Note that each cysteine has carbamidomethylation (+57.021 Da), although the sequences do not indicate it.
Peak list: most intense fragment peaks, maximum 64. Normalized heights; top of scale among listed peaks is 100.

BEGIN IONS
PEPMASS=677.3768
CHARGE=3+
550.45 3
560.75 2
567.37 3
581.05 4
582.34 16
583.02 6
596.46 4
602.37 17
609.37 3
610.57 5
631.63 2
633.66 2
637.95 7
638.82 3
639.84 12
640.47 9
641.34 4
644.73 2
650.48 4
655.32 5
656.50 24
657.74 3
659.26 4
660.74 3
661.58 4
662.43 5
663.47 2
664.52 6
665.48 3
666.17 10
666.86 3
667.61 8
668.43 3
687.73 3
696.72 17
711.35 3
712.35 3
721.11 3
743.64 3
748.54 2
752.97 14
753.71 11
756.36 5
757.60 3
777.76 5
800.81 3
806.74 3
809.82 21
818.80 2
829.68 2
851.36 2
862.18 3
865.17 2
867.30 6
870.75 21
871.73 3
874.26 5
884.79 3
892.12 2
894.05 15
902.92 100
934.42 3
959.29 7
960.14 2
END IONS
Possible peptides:
- LLGELLLDRHNFTIM(ox)TK (70%)
- LLGELILDRHNFTIM(ox)TK (25%)
I/L variants: identical fragment masses.
Ion assignments under the best match:
  870.75 y7
  696.72 y11++
  902.92 y15++
  602.37 y15+++
  639.84 b6 or y10++
  809.82 y13++ or b14-H2O++
  871.73 y7 iso1

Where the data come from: The material is from Mus musculus. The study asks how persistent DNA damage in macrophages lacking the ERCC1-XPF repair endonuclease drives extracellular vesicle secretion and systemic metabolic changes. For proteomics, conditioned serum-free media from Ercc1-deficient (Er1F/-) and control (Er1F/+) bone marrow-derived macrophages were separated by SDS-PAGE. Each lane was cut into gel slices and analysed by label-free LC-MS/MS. Experimental condition: run type: fraction series; material: bone marrow-derived macrophage conditioned medium; medium: serum-free medium; time: 24 hours culture; extract: SDS-PAGE gel slices, in-gel trypsin digest. Proteins were digested with trypsin. MS instrument: LTQ Orbitrap. The fragment scans are low resolution (about ±0.5 m/z).